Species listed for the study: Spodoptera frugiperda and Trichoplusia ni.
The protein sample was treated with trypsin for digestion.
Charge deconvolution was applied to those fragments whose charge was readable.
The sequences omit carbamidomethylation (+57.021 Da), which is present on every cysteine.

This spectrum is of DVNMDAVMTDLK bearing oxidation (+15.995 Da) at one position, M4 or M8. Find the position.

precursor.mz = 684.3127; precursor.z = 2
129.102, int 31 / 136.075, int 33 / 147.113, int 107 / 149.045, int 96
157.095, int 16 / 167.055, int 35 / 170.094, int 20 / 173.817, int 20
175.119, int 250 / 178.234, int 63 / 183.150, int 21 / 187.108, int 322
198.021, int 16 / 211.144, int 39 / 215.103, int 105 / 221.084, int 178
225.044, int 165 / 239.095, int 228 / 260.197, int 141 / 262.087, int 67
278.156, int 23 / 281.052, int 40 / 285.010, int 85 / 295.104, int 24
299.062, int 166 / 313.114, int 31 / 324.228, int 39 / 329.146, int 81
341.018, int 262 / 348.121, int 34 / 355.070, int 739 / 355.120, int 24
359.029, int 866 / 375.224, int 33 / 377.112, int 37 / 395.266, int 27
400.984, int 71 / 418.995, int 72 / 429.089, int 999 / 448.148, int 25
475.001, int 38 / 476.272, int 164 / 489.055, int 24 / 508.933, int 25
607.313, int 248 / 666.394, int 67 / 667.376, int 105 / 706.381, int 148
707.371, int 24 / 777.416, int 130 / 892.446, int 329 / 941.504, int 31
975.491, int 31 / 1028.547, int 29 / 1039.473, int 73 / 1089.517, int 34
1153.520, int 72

What is seen for y5 at 607.313, y6 at 706.381 and y8 at 892.446 fits M4 and does not fit M8. Localized to M4: DVNM[Oxidation]DAVMTDLK.

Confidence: confident, 99%
Peaks accounted for:
mz,ion
129.102,y1-H2O
147.113,y1
187.108,a2
215.103,b2
260.197,y2
329.146,b3
348.121,MTD internal
375.224,y3
377.112,NM[Oxidation]D internal
448.148,NM[Oxidation]DA internal
476.272,y4
607.313,y5
706.381,y6
777.416,y7
892.446,y8
1039.473,y9
1153.520,y10